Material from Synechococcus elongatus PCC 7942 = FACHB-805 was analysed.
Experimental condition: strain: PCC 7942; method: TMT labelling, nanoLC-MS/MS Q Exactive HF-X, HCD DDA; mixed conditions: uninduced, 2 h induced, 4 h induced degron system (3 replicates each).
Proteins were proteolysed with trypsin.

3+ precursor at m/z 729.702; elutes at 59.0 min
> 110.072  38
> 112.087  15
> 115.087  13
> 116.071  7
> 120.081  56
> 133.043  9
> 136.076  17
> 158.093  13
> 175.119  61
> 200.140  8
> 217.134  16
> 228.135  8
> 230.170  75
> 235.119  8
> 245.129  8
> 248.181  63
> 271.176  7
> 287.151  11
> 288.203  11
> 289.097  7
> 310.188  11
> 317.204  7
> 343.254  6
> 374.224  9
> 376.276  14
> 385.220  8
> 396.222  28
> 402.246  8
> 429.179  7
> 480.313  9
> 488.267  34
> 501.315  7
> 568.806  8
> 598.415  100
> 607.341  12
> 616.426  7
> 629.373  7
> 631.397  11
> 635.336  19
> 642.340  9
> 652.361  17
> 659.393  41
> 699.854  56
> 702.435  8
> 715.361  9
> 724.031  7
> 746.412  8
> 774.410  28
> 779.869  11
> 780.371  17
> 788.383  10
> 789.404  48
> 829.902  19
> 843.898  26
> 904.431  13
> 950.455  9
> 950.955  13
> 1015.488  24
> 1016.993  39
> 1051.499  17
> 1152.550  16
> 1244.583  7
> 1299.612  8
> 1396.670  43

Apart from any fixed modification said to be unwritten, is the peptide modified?
Yes, this peptide carries a TMT 6/10/11-plex tag on the N-terminus and carbamidomethylation on C11.

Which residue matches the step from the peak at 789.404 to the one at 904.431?
The spacing comes out at 115.027. That corresponds to aspartate (D), residue mass 115.027.

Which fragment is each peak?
[(112.09, "Imm-R-NH3"), (120.08, "Imm-F"), (133.04, "Imm-C(cam)"), (158.09, "y1-NH3"), (175.12, "y1"), (200.14, "internal QV-CO"), (217.13, "internal PF-CO"), (228.14, "internal QV"), (230.17, "tag ion"), (245.13, "internal PF"), (271.18, "y2-NH3"), (288.20, "y2"), (289.10, "internal C(+57.02)Q"), (317.20, "b1"), (374.22, "b2"), (385.22, "y3-NH3"), (396.22, "b5++"), (402.25, "y3"), (488.27, "b3"), (501.32, "y4"), (568.81, "b8++"), (607.34, "a4"), (629.37, "y5"), (635.34, "b4"), (642.34, "b9++"), (699.85, "b10++"), (724.03, "precursor-NH3+++"), (774.41, "b5-NH3"), (779.87, "b11++"), (780.37, "b11++ isotope"), (789.40, "y6"), (843.90, "b12++"), (904.43, "y7"), (950.46, "b14++"), (950.96, "b14++ isotope"), (1051.50, "y8"), (1152.55, "y9"), (1299.61, "y10"), (1396.67, "y11")]

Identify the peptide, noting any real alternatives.
(+229.16)-SGNFRPFTFDC(+57.02)QVNLR (prob. 99%)

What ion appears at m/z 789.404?
m/z 789.404 = y6; the last 6 residues (CQVNLR), charge 1+.

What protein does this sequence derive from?
Uncharacterized protein (Synpcc7942_0422, Q31R65), residues 163 to 178; the same sequence is also encoded elsewhere (other genes: 1).

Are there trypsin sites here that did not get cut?
It has none.

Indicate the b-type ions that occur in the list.
b1, b2, b3, b4, b5, b8, b9, b10, b11, b12 and b14.